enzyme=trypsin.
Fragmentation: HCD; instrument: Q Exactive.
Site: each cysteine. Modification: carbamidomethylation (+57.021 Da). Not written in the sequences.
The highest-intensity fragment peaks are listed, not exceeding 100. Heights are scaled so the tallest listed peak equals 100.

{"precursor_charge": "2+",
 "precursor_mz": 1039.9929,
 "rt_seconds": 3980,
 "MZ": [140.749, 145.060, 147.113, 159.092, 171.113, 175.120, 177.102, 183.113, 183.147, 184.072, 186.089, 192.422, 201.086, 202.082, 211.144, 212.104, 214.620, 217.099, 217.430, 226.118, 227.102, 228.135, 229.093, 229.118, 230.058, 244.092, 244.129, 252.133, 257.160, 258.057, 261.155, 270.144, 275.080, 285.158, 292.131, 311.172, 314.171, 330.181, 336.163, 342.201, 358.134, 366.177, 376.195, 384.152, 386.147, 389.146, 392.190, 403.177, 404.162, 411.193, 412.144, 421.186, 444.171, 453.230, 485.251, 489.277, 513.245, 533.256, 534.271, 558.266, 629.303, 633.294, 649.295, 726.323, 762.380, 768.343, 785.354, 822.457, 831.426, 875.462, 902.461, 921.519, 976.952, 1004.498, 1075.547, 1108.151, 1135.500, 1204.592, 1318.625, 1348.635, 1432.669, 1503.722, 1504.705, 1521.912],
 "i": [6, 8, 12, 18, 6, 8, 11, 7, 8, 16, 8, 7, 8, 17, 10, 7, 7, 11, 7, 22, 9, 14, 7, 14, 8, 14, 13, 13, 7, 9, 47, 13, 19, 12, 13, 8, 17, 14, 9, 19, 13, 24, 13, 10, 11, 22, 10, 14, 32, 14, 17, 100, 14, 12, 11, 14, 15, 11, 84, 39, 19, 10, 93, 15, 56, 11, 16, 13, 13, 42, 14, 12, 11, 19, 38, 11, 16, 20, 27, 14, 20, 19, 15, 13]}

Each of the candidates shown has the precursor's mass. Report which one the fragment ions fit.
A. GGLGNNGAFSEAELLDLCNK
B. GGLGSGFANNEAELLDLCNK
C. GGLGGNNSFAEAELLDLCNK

Best fit: B
b and y ions matched to peaks: 13 for A, 15 for B and 12 for C.

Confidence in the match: 99%
Ion assignments:
| m/z | ion |
|---|---|
| 145.060 | int(GS) |
| 147.113 | y1 |
| 171.113 | int(GL) |
| 184.072 | int(GSG-H2O) |
| 186.089 | int(AN) |
| 201.086 | int(EA) |
| 202.082 | int(GSG) |
| 228.135 | b3 |
| 229.093 | int(NN) |
| 229.118 | int(LD) |
| 244.092 | int(NE) |
| 244.129 | y2-NH3 |
| 257.160 | a4 |
| 261.155 | y2 |
| 275.080 | int(CN) |
| 285.158 | b4 |
| 292.131 | int(SGF) |
| 314.171 | int(AEL) |
| 342.201 | int(LLD) |
| 358.134 | int(NNE) |
| 389.146 | int(DLC) |
| 403.177 | y3-H2O |
| 404.162 | y3-NH3 |
| 411.193 | b6-H2O |
| 421.186 | y3 |
| 444.171 | int(NEAE) |
| 534.271 | y4 |
| 558.266 | b7-H2O |
| 629.303 | b8-H2O |
| 649.295 | y5 |
| 762.380 | y6 |
| 875.462 | y7 |
| 1004.498 | y8 |
| 1075.547 | y9 |
| 1204.592 | y10 |
| 1318.625 | y11 |
| 1432.669 | y12 |
| 1503.722 | y13 |